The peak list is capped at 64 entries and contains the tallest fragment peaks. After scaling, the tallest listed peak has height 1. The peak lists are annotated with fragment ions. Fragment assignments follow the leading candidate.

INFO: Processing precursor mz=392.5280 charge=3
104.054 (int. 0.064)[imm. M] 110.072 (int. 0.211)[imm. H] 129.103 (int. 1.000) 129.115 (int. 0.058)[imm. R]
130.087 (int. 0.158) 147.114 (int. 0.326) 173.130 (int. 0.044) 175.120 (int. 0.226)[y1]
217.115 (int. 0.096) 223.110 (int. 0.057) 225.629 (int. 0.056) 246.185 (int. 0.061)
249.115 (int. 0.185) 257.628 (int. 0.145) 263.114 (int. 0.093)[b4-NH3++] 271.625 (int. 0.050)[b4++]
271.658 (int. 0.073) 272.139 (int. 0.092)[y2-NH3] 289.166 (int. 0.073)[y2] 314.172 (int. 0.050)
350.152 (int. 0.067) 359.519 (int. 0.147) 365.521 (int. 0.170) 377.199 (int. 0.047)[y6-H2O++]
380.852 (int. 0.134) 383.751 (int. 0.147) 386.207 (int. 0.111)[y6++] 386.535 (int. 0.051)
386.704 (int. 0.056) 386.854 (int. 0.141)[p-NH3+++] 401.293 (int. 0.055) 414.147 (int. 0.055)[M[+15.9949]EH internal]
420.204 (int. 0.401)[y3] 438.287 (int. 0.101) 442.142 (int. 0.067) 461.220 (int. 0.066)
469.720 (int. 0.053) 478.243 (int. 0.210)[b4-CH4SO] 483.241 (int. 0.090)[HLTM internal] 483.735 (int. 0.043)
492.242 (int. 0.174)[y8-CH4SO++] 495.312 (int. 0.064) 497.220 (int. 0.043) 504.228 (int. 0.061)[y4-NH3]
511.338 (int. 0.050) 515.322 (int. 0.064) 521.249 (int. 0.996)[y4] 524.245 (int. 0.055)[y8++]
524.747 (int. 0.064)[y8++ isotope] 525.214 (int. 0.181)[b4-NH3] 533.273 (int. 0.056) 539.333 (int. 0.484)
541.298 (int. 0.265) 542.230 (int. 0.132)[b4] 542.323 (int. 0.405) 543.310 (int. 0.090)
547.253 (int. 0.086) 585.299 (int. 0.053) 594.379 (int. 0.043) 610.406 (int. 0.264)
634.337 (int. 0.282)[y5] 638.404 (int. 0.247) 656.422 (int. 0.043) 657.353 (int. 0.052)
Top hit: KM[+15.9949]EHLTMNR
Conf.: 0.99
Precursor error: +2.9 ppm | Share of listed intensity explained: 40% | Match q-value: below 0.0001 | Protein's organism: Acididesulfobacillus acetoxydans | Measured neutral mass: 1174.562 Da | Stretches of unproven order: M2-E3

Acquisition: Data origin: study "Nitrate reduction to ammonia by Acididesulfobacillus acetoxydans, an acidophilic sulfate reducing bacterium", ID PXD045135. Taxonomy: Acididesulfobacillus acetoxydans. Digestion protease: trypsin. Setup: Orbitrap Exploris 480, HCD.